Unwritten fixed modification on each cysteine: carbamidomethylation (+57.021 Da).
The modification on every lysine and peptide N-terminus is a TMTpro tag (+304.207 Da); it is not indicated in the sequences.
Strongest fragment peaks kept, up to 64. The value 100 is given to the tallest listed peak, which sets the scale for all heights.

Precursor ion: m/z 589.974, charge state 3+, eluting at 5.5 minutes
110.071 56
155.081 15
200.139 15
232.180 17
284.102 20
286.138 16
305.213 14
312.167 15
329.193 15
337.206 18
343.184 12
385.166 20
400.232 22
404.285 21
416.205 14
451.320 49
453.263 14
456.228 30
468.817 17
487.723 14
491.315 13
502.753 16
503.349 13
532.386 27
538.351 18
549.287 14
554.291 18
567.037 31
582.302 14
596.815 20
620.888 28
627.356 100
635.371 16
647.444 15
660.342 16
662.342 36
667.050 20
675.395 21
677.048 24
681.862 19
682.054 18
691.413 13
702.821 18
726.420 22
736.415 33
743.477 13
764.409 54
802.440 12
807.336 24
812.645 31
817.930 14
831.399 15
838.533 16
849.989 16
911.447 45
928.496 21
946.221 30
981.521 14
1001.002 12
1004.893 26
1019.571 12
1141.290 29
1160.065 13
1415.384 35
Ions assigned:
| m/z | ion |
|---|---|
| 329.193 | y3 +PGR |
| 400.232 | y4 +A |
| 627.356 | y7 +GGL |
| 726.420 | y8 +V |
| 502.753 | y10++ +M[+15.9949]M |
| 404.285 | b1 +V |
| 491.315 | b2 +S |
| 635.371 | b4 +SG |
| 764.409 | b5 +E |
| 911.447 | b6 +M[+15.9949] |
| 312.167 | y3-NH3 |
| 736.415 | a5 |
| 305.213 | cleaved tag |
Match: VSSGEM[+15.9949]MVGGLAPGR
Confidence: 0.98
Theoretical neutral mass: 1766.8980 Da | Matched intensity: 27% | Cleavages seen: 9 of 14 | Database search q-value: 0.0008 | Protein match: Glial fibrillary acidic protein (GFAP, P14136) | Residues: 15-29 | Measured neutral mass: 1766.900 Da | Residues the ladder does not order: S3-G4, G9-L11, P13-R15

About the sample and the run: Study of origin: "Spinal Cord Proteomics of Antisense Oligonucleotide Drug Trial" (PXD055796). Organism: Homo sapiens. Experimental condition: run type: fraction series; material: spinal cord tissue; extract: high-pH reversed-phase peptide fraction; fraction: 05. Proteins were digested with trypsin. Fragment spectra were generated by HCD and measured on Orbitrap Astral.